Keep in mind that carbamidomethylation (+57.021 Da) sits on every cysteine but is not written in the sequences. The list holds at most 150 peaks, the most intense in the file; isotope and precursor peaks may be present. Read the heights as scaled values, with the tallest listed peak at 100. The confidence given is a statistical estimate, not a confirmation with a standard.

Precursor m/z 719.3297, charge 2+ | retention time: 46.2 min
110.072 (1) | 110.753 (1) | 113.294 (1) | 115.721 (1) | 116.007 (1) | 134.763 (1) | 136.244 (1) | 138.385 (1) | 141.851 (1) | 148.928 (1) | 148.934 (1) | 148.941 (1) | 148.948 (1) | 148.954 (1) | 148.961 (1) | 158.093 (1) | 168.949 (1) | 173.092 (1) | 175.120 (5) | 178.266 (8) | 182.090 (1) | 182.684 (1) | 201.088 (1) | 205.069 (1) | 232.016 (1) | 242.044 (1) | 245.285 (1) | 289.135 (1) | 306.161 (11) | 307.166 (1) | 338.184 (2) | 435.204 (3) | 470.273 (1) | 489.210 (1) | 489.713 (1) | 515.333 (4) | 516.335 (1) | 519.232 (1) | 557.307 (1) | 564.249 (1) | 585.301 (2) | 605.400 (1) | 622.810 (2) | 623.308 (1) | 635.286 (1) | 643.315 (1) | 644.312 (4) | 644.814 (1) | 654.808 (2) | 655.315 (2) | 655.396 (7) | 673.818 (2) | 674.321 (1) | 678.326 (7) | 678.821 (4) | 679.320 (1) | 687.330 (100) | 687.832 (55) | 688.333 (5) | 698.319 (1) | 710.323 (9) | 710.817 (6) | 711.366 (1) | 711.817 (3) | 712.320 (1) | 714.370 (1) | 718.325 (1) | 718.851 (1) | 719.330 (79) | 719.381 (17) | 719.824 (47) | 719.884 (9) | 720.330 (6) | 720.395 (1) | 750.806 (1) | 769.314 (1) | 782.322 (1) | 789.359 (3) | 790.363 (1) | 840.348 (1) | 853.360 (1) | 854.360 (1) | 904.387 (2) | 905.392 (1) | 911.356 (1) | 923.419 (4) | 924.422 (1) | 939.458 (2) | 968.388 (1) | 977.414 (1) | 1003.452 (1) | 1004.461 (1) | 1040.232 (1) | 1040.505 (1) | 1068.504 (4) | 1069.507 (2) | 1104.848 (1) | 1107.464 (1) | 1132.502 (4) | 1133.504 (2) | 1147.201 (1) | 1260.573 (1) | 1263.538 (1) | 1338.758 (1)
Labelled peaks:
* 175.120 = y1 +R
* 306.161 = y2 +M
* 435.204 = y3 +E
* 564.249 = y4 +E
* 635.286 = y5 +A
* 782.322 = y6 +M[Oxidation]
* 853.360 = y7 +A
* 968.388 = y8 +D
* 654.808 = y11^2 +ALR
* 201.088 = b2 +EA
* 470.273 = b4 +LR
* 585.301 = b5 +D
* 1003.452 = b9
* 1132.502 = b10 +E
* 1263.538 = b11 +M
* 158.093 = y1-NH3
* 289.135 = y2-NH3
* 718.325 = y6-CH4SO
* 789.359 = y7-CH4SO
* 904.387 = y8-CH4SO
* 1107.464 = y9-NH3
* 622.810 = y11-CH4SO^2
* 939.458 = b9-CH4SO
* 1068.504 = b10-CH4SO
* 173.092 = a2
* 557.307 = a5
* 687.330 = p-CH4SO^2
* 710.323 = p-H2O^2
* 719.330 = p^2
* 307.166 = y2 13C
* 623.308 = y11-CH4SO^2 13C
* 655.315 = y11^2 13C
* 687.832 = p-CH4SO^2 13C
* 688.333 = p-CH4SO^2 13C2
* 790.363 = y7-CH4SO 13C
* 854.360 = y7 13C
* 905.392 = y8-CH4SO 13C
* 1004.461 = b9 13C
* 1069.507 = b10-CH4SO 13C
* 1133.504 = b10 13C
Top hit: EALRDAM[Oxidation]AEEMR
Conf.: 99%
Alternatives: none
Chemical formula: C56H96N18O22S2
Calculated monoisotopic mass: 1436.6388 Da
Precursor error: +4.2 ppm
From protein: Pyruvate dehydrogenase E1 component subunit beta (pdhA2, Q2K8W6)
Position in protein: 146-157
Protein's organism: Rhizobium etli
Measured neutral mass: 1436.645 Da
Order not shown by the fragments: L3-R4

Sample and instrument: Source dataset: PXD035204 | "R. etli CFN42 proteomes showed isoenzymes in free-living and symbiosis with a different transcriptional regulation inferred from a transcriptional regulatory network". The sample material stems from Rhizobium etli CFN 42. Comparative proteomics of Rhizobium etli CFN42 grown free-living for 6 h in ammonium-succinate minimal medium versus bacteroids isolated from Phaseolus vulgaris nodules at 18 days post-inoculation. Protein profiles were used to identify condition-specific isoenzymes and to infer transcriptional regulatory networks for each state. Recorded for this sample: strain: CFN42; material: bacteroids from root nodules; setting: symbiosis with Phaseolus vulgaris; time: 18 days post-inoculation. The protein sample was treated with trypsin for digestion. Precursors were fragmented using HCD; instrument: LTQ.